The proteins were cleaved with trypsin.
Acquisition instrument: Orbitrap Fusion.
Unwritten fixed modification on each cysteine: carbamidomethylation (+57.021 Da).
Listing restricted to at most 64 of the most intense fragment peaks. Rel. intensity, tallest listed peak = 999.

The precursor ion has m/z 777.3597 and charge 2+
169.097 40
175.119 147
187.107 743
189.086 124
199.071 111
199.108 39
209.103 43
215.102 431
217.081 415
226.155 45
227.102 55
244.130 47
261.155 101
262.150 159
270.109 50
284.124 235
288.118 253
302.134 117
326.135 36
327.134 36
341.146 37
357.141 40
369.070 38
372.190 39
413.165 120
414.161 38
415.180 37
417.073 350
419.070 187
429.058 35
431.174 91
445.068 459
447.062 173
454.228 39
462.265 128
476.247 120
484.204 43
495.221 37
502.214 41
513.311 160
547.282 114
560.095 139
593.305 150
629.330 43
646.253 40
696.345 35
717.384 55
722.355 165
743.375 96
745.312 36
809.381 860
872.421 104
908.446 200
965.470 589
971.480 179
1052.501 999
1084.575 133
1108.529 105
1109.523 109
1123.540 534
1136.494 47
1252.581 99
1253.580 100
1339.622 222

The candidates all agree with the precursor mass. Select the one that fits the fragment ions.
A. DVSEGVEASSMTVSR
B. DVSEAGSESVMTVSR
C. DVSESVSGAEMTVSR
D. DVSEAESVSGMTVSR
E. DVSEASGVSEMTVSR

E, that is, DVSEASGVSEMTVSR. Matched b and y ions stand at 10 for A, 13 for B, 11 for C, 12 for D and 16 for E.

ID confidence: very high, 99%
Fragment ions: 175.119 (y1), 187.107 (a2), 189.086 (int. SE-28), 199.071 (int. SE-18), 215.102 (b2), 217.081 (int. SE), 244.130 (int. SGV), 262.150 (y2), 270.109 (int. SEA-18), 284.124 (b3-18), 288.118 (int. SEA), 302.134 (b3), 413.165 (b4-18), 431.174 (b4), 462.265 (y4), 484.204 (b5-18), 502.214 (b5), 593.305 (y5), 722.355 (y6), 809.381 (y7), 908.446 (y8), 965.470 (y9), 1052.501 (y10), 1123.540 (y11), 1252.581 (y12), 1253.580 (y12 iso1), 1339.622 (y13)